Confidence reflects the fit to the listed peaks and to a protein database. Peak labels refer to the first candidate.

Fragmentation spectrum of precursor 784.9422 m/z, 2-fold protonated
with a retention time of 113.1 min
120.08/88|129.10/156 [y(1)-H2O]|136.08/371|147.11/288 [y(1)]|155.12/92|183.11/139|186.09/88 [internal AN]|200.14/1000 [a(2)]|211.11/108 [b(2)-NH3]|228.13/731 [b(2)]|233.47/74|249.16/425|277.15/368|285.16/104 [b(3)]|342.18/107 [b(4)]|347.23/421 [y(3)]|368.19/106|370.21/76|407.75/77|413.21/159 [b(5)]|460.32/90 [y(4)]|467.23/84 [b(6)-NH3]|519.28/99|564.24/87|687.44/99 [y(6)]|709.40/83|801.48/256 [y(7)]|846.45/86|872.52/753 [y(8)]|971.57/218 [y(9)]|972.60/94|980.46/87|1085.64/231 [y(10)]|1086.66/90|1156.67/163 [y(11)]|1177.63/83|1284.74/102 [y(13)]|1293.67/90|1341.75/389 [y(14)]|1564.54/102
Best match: NLGGAANVANNLISLK (very strong, 99%)
PTMs: none; Theoretical neutral mass: 1567.8682 Da; Intensity explained: 67%; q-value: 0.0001; Protein: Bifunctional protein HldE (hldE, O25529); Protein's organism: Helicobacter pylori; Order taken from the database: N1-L2, N11-L12, S14-L15

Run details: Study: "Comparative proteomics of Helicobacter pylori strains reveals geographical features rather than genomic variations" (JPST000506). Recorded for this sample: organism: Helicobacter pylori. The protease here was trypsin.